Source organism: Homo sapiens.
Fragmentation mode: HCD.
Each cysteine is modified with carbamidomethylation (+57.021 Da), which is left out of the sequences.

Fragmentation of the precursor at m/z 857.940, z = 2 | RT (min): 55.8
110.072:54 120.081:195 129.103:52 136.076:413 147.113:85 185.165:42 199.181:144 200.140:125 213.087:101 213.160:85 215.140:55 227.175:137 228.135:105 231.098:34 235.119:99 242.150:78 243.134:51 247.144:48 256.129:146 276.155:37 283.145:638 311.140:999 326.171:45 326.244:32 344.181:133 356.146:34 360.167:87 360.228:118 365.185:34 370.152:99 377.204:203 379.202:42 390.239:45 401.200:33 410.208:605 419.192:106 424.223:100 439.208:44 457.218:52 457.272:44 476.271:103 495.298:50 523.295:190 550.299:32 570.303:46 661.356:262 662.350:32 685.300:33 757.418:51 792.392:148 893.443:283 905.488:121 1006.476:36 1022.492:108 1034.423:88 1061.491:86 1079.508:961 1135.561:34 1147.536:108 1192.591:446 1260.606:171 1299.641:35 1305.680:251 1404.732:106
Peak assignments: y(1) at 147.113 | y(2) at 276.155 | y(3) at 377.204 | y(4) at 476.271 | y(6) at 661.356 | y(7) at 792.392 | y(8) at 893.443 | y(9) at 1022.492 | y(10) at 1079.508 | y(11) at 1192.591 | y(12) at 1305.680 | y(13) at 1404.732 | b(2) at 311.140 | b(3) at 410.208 | b(4) at 523.295 | y(1)-H2O at 129.103 | y(10)-H2O at 1061.491 | b(8)-H2O at 905.488 | a(2) at 283.145 | a(4) at 495.298 | internal VL-CO at 185.165 | internal LL-CO at 199.181 | internal QV-CO at 200.140 | internal ET-H2O at 213.087 | internal VL at 213.160 | internal LL at 227.175 | internal QV at 228.135 | internal ET at 231.098 | internal FV at 247.144 | internal VLL at 326.244 | internal FVL at 360.228 | immonium F at 120.081 | immonium Y at 136.076
Candidates:
- YFVLLGETMGQVTEK	0.99
Elemental formula: C78H123N17O24S
Organism: Homo sapiens
Observed mass: 1713.865 Da